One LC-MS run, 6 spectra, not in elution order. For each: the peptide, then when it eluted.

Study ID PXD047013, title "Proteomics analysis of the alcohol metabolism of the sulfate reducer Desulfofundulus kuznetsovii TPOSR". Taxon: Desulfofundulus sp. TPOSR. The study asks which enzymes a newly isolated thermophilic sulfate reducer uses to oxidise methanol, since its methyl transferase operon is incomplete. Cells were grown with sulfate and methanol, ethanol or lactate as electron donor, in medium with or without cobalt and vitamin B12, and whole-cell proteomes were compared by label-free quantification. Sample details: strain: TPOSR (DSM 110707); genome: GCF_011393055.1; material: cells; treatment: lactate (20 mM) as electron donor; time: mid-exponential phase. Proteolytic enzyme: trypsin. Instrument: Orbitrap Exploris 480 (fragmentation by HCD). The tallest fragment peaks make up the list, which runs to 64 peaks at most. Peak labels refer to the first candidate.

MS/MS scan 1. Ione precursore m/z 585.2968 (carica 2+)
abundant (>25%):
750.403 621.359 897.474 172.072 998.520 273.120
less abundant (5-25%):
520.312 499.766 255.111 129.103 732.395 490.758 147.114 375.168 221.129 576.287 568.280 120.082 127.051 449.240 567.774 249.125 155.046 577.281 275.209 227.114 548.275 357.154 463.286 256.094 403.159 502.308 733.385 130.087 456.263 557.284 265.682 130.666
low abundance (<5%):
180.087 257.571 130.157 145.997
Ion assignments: 750.40 y7+, 621.36 y6+, 897.47 y8+, 172.07 b2+, 998.52 y9+, 273.12 b3+, 520.31 y5+, 499.77 y9++, 255.11 b3-H2O+, 129.10 y1-H2O+, 732.40 y7-H2O+, 490.76 y9-H2O++, 147.11 y1+, 221.13 TF-CO internal, 576.29 precursor-H2O++, 120.08 imm. F, 449.24 y8++, 249.13 TF internal, 155.05 b2-NH3+, 275.21 y2+, 548.28 y10-NH3++, 463.29 y4+, 256.09 b3-NH3+, 403.16 b4-NH3+, 130.09 y1-NH3+
Putative peptide: GNTFETGSTKK [firm]
Eluted at 9.0 min

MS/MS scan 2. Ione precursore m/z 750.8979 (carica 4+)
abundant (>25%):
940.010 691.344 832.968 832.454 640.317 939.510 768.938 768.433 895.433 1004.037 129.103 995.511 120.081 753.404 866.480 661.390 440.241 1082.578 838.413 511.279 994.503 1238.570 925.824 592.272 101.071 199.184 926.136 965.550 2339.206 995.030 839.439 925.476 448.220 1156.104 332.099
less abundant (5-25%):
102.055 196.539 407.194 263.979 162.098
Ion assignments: 940.01 y17++ 13C, 691.34 b6+, 832.45 y15++, 640.32 y6+, 939.51 y17++, 768.94 y14++ 13C, 768.43 y14++, 895.43 b8+, 1004.04 y18++, 995.51 y18-NH3++, 120.08 imm. F, 753.40 y7+, 866.48 y8+, 661.39 y12++, 440.24 y4+, 838.41 b7+, 511.28 y5+, 994.50 b9+, 1238.57 b11+, 592.27 b5+, 101.07 imm. Q, 965.55 y9+, 995.03 y18-H2O++, 448.22 b8++, 102.06 imm. E, 407.19 b3+
Putative peptide: KYN(deam)GQVFGVEDVQDVVEKVLIEAGHAR [good]
Eluted at 51.0 min

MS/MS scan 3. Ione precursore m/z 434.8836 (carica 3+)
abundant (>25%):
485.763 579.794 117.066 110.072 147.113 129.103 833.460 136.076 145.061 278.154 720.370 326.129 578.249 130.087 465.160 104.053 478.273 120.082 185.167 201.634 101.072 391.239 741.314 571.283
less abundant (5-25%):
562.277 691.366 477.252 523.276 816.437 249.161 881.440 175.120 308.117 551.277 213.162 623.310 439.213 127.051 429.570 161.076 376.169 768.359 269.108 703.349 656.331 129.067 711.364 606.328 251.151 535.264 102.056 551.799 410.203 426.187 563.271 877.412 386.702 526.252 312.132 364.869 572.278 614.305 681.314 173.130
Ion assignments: 485.76 y8++, 579.79 y10++, 117.07 a2+, 110.07 imm. H, 147.11 y1+, 129.10 y1-H2O+, 833.46 y7+, 145.06 b2+, 278.15 y2+, 720.37 y6+, 326.13 GMH internal, 130.09 y1-NH3+, 104.05 imm. M, 478.27 y4+, 101.07 imm. Q, 391.24 y3+, 571.28 y10-NH3++, 477.25 y8-NH3++, 816.44 y7-NH3+, 551.28 y9++, 623.31 y11++, 439.21 GMHL internal, 127.05 b2-H2O+, 269.11 MH internal, 703.35 y6-NH3+, 606.33 y5+, 251.15 HL internal, 614.31 y11-H2O++
Putative peptide: GSGMHLNQSLMK [firm]
Eluted at 19.5 min

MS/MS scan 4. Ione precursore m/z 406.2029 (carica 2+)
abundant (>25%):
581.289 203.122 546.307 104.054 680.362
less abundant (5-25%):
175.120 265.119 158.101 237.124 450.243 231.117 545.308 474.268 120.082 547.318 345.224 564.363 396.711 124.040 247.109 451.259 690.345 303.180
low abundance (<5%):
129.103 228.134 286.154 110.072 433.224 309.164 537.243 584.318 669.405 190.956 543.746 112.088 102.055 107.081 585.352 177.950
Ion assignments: 581.29 y5+, 203.12 a2+, 104.05 imm. M, 175.12 y1+, 450.24 y4+, 231.12 b2+, 120.08 imm. F, 303.18 y3+, 286.15 y3-NH3+, 433.22 y4-NH3+, 112.09 imm. R-NH3
Putative peptide: VMMFAGR [good]
Eluted at 22.7 min

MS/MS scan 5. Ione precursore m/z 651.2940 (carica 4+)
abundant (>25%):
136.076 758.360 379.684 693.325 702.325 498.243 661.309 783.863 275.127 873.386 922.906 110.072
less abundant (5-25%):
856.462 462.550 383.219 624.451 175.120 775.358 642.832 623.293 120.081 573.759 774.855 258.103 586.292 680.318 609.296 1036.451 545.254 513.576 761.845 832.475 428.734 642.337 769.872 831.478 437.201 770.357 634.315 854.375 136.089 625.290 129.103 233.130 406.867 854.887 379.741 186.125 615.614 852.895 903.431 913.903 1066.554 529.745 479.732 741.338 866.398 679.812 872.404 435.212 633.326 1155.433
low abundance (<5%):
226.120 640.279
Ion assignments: 136.08 imm. Y, 758.36 y6+, 379.68 y6++, 693.33 b13-H2O++, 702.33 b13++, 498.24 y4+, 661.31 y5+, 783.86 b14++, 275.13 b2+, 873.39 y7+, 922.91 b16++, 110.07 imm. H, 383.22 y3+, 175.12 y1+, 775.36 b14-NH3++, 623.29 b11++, 120.08 imm. F, 573.76 b10++, 774.86 b14-H2O++, 1036.45 y8+, 545.25 b9++, 437.20 y7++, 615.61 b16+++, 852.90 y15-NH3++, 913.90 b16-H2O++, 741.34 y6-NH3+
Putative peptide: HHMFGRDHAGVGTYYDPYDAHR [firm]
Eluted at 18.4 min

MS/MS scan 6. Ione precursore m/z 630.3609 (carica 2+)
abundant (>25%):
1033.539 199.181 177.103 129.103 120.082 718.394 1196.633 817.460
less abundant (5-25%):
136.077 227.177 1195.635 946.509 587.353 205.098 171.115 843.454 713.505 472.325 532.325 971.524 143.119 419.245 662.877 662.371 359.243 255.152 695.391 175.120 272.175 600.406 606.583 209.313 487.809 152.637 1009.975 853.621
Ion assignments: 1033.54 y9+, 199.18 a2+, 718.39 y6+, 817.46 y7+, 227.18 b2+, 946.51 y8+, 587.35 y5+, 472.33 y4+, 359.24 y3+, 175.12 y1+
Putative peptide: LLSEVMDLAIR [firm]
Eluted at 39.2 min